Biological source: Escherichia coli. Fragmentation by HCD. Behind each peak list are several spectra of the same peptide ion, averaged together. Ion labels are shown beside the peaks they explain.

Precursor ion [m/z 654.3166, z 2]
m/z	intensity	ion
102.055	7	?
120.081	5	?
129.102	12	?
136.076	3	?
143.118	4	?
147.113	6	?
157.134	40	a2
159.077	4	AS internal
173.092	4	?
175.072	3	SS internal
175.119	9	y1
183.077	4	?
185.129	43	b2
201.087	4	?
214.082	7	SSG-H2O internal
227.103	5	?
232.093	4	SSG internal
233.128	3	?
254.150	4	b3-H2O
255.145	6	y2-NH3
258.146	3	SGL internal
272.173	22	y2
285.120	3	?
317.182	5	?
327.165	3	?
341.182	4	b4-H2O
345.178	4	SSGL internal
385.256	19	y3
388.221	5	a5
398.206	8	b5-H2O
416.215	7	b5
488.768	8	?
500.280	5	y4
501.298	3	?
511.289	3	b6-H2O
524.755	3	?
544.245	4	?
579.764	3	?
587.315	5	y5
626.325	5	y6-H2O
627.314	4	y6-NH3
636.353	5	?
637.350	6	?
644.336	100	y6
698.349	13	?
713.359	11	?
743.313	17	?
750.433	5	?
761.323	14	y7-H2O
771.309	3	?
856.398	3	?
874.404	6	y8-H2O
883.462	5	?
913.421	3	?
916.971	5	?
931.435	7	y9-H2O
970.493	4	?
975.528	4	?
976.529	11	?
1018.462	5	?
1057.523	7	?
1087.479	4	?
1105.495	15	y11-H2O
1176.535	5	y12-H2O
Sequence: IASSGLC[+31.9898]GSDLPR (very high, 99%)
Theoretical neutral mass: 1306.6187 Da
Explained intensity: 64%
Bonds covered: 8 of 12
Species: Escherichia coli
Stretches of unproven order: I1-A2, S3-G5, L6-C7